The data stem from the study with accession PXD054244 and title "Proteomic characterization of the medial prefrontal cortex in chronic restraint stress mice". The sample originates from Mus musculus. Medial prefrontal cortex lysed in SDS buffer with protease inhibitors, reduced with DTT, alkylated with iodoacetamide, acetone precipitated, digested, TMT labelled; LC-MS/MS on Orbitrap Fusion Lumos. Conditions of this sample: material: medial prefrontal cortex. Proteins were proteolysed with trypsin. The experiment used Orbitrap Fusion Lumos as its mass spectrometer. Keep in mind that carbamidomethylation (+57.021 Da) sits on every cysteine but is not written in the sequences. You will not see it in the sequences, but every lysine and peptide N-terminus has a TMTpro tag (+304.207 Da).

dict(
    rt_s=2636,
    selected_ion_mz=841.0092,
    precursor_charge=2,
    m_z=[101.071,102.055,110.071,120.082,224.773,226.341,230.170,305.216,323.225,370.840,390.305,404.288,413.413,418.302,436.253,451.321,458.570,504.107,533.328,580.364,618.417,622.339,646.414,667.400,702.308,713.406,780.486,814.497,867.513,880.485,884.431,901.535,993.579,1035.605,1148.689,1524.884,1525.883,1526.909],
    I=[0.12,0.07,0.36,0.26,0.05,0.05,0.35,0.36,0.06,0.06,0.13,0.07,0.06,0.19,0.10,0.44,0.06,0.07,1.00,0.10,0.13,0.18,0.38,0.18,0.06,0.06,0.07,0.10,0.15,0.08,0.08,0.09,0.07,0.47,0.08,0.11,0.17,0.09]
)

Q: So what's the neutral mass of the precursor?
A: Mass (neutral) 1680.004 Da, computed as (m/z − 1.00728) × 2.

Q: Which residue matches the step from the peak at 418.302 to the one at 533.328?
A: The match is aspartate (D): gap 115.026, residue mass 115.027.

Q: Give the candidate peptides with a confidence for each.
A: IDLPASLSEK - 99%

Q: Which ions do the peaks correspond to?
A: imm(E) (102.055) | tag ion (305.216) | a1+ (390.305) | b1+ (418.302) | y1+ (451.321) | b2+ (533.328) | y2+ (580.364) | a3+ (618.417) | b3+ (646.414) | y3+ (667.400) | y4+ (780.486) | b5+ (814.497) | y5+ (867.513) | b6+ (901.535) | y7+ (1035.605) | y8+ (1148.689)

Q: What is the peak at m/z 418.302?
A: The peak at m/z 418.302 belongs to b1+, i.e. the first residue (I), charge 1+.

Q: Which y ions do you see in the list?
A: y1, y2, y3, y4, y5, y7 and y8.